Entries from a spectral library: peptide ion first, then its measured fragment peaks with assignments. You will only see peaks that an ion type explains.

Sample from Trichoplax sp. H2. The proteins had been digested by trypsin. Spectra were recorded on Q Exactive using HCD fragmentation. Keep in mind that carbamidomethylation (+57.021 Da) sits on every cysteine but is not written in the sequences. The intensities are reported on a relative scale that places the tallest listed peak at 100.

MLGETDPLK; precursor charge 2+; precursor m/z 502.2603
(70.0657 | 17) [P immonium]
(74.0606 | 7) [T immonium]
(84.0450 | 9) [E-H2O immonium]
(84.0811 | 14) [K-NH3 immonium]
(86.0968 | 93) [L/I immonium]
(102.0551 | 6) [E immonium]
(104.0531 | 41) [M immonium]
(129.1020 | 13) [y1-H2O]
(130.0858 | 9) [y1-NH3]
(143.1177 | 11) [internal LG-CO]
(147.1126 | 17) [y1]
(171.1125 | 7) [internal LG]
(183.1481 | 6) [internal PL-CO]
(211.1436 | 6) [internal PL]
(217.1366 | 100) [a2]
(245.1313 | 15) [b2]
(357.2481 | 33) [y3]
(759.3881 | 40) [y7]
(872.4684 | 8) [y8]
Posterior probability: 99%

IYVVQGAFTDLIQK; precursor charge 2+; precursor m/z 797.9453
(120.0809 | 23) [F immonium]
(129.1023 | 21) [y1-H2O]
(130.0859 | 4) [y1-NH3]
(136.0756 | 51) [Y immonium]
(147.1125 | 15) [y1]
(171.1487 | 12) [internal VV-CO]
(199.1437 | 6) [internal VV]
(228.1340 | 12) [internal VQ]
(235.1432 | 4) [internal YV-CO]
(249.1593 | 57) [a2]
(258.1453 | 5) [y2-NH3]
(263.1393 | 8) [internal YV]
(275.1710 | 9) [y2]
(277.1543 | 100) [b2]
(327.2013 | 5) [internal VVQ]
(376.2218 | 50) [b3]
(388.2558 | 5) [y3]
(447.2928 | 4) [a4]
(475.2884 | 5) [b4]
(501.3390 | 5) [y4]
(717.4165 | 5) [y6]
(864.4898 | 6) [y7]
(992.5403 | 40) [y9]
(1103.5729 | 11) [y10-NH3]
(1120.6019 | 13) [y10]
(1219.6709 | 18) [y11]
(1318.7260 | 11) [y12]
Posterior probability: 99%

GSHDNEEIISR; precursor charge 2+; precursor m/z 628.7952
(87.0558 | 12) [N immonium]
(110.0714 | 100) [H immonium]
(175.1188 | 20) [y1]
(282.1167 | 17) [b3]
(375.2290 | 11) [y3]
(397.1477 | 19) [b4]
(556.7678 | 43) [y9++]
(860.4411 | 23) [y7]
(975.4691 | 42) [y8]
Posterior probability: 99%

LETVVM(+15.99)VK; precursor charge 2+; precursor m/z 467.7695
(72.0813 | 16) [V immonium]
(74.0606 | 4) [T immonium]
(84.0449 | 6) [E-H2O immonium]
(84.0811 | 10) [K-NH3 immonium]
(86.0968 | 100) [L/I immonium]
(102.0552 | 5) [E immonium]
(129.1023 | 11) [y1-H2O]
(130.0861 | 2) [y1-NH3]
(147.1129 | 9) [y1]
(183.1124 | 2) [internal TV-H2O]
(201.1233 | 4) [internal TV]
(215.1388 | 20) [a2]
(243.1329 | 8) [b2]
(393.2156 | 2) [y3]
(492.2825 | 5) [y4]
(628.4002 | 2) [y6-CH4SO]
(692.4036 | 4) [y6]
Posterior probability: 90%